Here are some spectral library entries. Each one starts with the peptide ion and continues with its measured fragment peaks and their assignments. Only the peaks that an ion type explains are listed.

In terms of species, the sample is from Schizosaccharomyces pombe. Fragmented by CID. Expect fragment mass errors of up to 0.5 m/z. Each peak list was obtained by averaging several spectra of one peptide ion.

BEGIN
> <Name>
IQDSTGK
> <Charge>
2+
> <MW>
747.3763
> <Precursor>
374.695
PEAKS
147.2,11 y1; 204.1,7 y2; 225.2,10 b2-17; 242.1,28 b2; 339.2,22 b3-18; 357.3,100 b3; 392.2,6 y4; 507.2,100 y5; 508.3,18 y5 isotope; 635.2,25 y6
636.3,6 y6 isotope
END
Match confidence: 0.95

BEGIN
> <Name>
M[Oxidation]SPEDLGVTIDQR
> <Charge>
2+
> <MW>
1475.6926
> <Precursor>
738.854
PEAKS
235.1,3 b2; 286.2,3 y2-17; 303.2,42 y2; 418.2,23 y3; 531.4,15 y4; 558.2,8 b5-18; 576.2,12 b5; 621.9,72 y11(2+); 632.3,100 y5; 633.4,13 y5 isotope
671.3,33 b6-18; 672.3,5 b6-18 isotope; 689.3,18 b6; 714.4,5 y6-17; 728.3,8 b7-18; 729.8,54 p-18(2+); 788.4,75 y7; 789.5,13 y7 isotope; 827.4,31 b8-18; 828.4,6 b8-18 isotope
845.3,37 b8; 846.3,7 b8 isotope; 901.5,30 y8; 902.6,7 y8 isotope; 928.3,7 b9-18; 946.5,7 b9; 1016.5,13 y9; 1017.5,3 y9 isotope; 1041.4,17 b10-18; 1059.4,12 b10
1060.5,4 b10 isotope; 1156.5,10 b11-18; 1174.4,23 b11; 1175.5,6 b11 isotope; 1242.6,33 y11; 1243.6,9 y11 isotope
END
Match confidence: 0.99